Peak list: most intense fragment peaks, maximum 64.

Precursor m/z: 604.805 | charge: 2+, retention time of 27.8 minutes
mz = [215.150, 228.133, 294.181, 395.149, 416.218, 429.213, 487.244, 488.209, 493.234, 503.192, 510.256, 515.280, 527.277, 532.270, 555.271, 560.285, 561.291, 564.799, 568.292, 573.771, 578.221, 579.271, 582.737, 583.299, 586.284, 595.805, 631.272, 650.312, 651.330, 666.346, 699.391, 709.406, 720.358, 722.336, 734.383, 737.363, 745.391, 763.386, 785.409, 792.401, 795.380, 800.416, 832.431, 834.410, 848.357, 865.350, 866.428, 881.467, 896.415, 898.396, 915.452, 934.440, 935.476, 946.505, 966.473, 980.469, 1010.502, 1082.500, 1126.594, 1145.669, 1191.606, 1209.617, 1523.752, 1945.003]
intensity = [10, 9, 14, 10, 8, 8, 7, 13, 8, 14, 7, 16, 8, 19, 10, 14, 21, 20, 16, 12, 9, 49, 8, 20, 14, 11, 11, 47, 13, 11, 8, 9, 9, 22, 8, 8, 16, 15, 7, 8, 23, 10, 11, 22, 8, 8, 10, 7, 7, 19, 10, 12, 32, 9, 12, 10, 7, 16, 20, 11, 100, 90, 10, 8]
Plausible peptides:
- QAISM[+15.9949]RPDFK | high, 90%
Modified residues: oxidation on M5 | Theoretical neutral mass: 1207.6019 Da | Cleavages seen: 3 of 9 | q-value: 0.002 | Protein: Protein O-mannosyl-transferase TMTC3 (TMTC3, Q6ZXV5) | Species: Homo sapiens | Measured neutral mass: 1207.595 Da
Marked peaks: 898.396 (b8-NH3) | 532.270 (y9-NH3²⁺) | 294.181 (y2) | 595.805 (precursor-H2O²⁺) | 832.431 (y7-CH4SO) | 800.416 (b7) | 915.452 (b8) | 896.415 (y7)

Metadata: The sample originates from Homo sapiens. The study examines protein persulfidation and total proteome changes in esophageal epithelium across healthy squamous, reflux-exposed (GERD) and metaplastic (Barrett's esophagus) tissue from patients. Experimental models altering hydrogen sulfide levels are also used. The sample: material: esophageal biopsy. Protein cleavage by trypsin. For these measurements the instrument was timsTOF Pro 2.